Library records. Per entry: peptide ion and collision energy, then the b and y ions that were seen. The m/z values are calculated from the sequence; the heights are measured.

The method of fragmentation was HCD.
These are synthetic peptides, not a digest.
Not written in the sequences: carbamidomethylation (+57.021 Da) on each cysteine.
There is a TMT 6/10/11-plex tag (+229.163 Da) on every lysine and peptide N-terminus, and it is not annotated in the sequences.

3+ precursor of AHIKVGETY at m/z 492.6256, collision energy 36
182.08 32 y1
219.64 15 b2 2+
276.18 6 b3 2+
283.13 21 y2
301.21 21 b1
438.27 100 b2
454.81 85 b4 2+
504.34 23 b5 2+
532.85 28 b6 2+
551.35 13 b3
597.37 49 b7 2+
647.90 5 b8 2+
925.52 5 y6
1038.60 4 y7

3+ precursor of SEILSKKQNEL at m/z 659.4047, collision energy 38
317.20 44 b1
446.24 100 b2
558.86 21 b6 2+
559.33 67 b3
609.38 26 y6 2+
652.90 58 y7 2+
672.41 56 b4
709.44 65 y8 2+
737.48 14 b7 2+
759.45 14 b5
765.98 60 y9 2+
830.51 60 y10 2+
860.50 37 y5

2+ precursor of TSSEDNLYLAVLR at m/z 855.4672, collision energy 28
175.12 71 y1
288.20 16 y2
331.22 50 b1
387.27 10 y3
418.25 22 b2
458.31 15 y4
505.28 14 b3
571.39 13 y5
634.32 20 b4
734.46 13 y6
749.35 100 b5
863.39 18 b6
961.58 83 y8
976.48 26 b7
1139.54 18 b8
1205.65 5 y10
1252.63 14 b9
1292.68 14 y11
1323.66 16 b10
1379.72 22 y12
1422.73 11 b11
1535.82 9 b12

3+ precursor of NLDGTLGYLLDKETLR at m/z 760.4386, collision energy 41
175.12 95 y1
288.20 15 y2
344.21 78 b1
389.25 32 y3
438.28 89 y5 2+
457.30 29 b2
495.79 6 y6 2+
552.33 7 y7 2+
572.32 100 b3
608.88 8 y8 2+
629.35 30 b4
690.41 5 y9 2+
718.92 13 y10 2+
730.39 72 b5
775.46 10 y11 2+
825.99 4 y12 2+
843.48 23 b6
854.50 30 y13 2+
875.55 40 y5
881.51 3 b12 2+
900.50 71 b7
912.01 6 y14 2+
946.03 7 b13 2+
968.55 7 y15 2+
990.58 18 y6
1053.10 13 b15 2+
1063.56 44 b8
1103.66 22 y7
1176.65 11 b9
1216.75 13 y8
1289.73 3 b10
1379.81 7 y9
1404.76 11 b11
1436.83 19 y10
1549.92 8 y11

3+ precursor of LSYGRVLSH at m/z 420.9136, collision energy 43
156.08 100 y1
243.11 20 y2
343.25 26 b1
356.19 4 y3
403.74 52 b5 2+
430.29 35 b2
453.27 5 b6 2+
455.26 2 y4
593.35 15 b3
650.37 20 b4
831.45 3 y7
905.54 3 b6
918.48 9 y8

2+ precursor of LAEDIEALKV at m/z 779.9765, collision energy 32
343.25 92 b1
414.29 49 b2
475.34 62 y2
543.33 40 b3
588.43 21 y3
658.36 100 b4
659.47 33 y4
721.44 19 b9 2+
788.51 34 y5
900.49 31 b6
971.52 28 b7
1016.62 11 y7
1084.61 17 b8
1145.66 9 y8
1216.70 17 y9

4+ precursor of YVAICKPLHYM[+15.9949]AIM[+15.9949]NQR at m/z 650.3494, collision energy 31
175.12 10 y1
393.23 5 b1
417.22 5 y3
492.30 5 b2
514.31 80 b9 3+
529.74 15 y8 2+
563.34 20 b3
564.26 15 y4
568.66 45 b10 3+
597.36 80 b6 2+
598.27 10 y9 2+
617.67 45 b11 3+
641.35 30 b12 3+
676.42 10 b4
677.34 10 y5
679.05 15 b13 3+
702.43 100 b8 2+
748.38 35 y6
770.96 75 b9 2+
895.41 15 y7
1058.48 15 y8

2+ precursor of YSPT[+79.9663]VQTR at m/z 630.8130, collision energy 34
175.12 100 y1
276.17 29 y2
393.23 67 b1
404.23 32 y3
480.27 72 b2
503.29 70 y4
577.32 4 b3
857.40 5 b5

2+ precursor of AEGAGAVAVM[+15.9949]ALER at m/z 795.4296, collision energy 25
175.12 86 y1
301.21 48 b1
430.25 100 b2
487.27 19 b3
558.31 33 b4
686.37 45 b6
785.44 67 b7
805.42 43 y7
856.47 24 b8
955.54 33 b9
1032.55 21 y10
1160.61 40 y12
1289.65 29 y13
1415.74 21 b13

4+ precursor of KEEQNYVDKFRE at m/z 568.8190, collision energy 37
148.06 7 y1
294.22 21 b1 2+
358.74 28 b2 2+
404.75 93 y4 2+
423.26 34 b3 2+
451.23 7 y3
462.26 7 y5 2+
487.29 45 b4 2+
511.80 3 y6 2+
544.31 100 b5 2+
593.33 10 y7 2+
608.02 31 b9 3+
625.84 38 b6 2+
650.35 14 y8 2+
657.04 28 b10 3+
675.38 3 b7 2+
714.38 10 y9 2+
732.89 48 b8 2+
778.90 10 y10 2+
808.49 7 y4
843.42 14 y11 2+
923.51 7 y5
1022.58 3 y6

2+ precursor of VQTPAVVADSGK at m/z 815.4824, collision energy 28
329.24 65 b1
376.28 10 y1
433.30 13 y2
457.30 50 b2
520.33 100 y3
536.81 6 y9 2+
558.34 85 b3
587.34 2 y10 2+
635.36 14 y4
706.39 25 y5
726.43 10 b5
805.46 30 y6
825.50 23 b6
904.53 8 y7
924.57 15 b7
975.57 4 y8
995.61 4 b8
1072.62 68 y9
1110.64 37 b9
1173.67 17 y10
1197.67 2 b10
1301.73 23 y11

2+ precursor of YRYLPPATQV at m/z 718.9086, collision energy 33
246.14 17 y2
347.19 10 y3
393.23 2 b1
461.77 39 b5 2+
510.30 30 b6 2+
515.28 9 y5
545.82 45 b7 2+
549.33 6 b2
596.34 65 b8 2+
612.34 68 y6
660.37 100 b9 2+
712.40 9 b3
825.48 56 b4
922.53 6 b5
1044.58 3 y9
1090.62 32 b7
1191.67 22 b8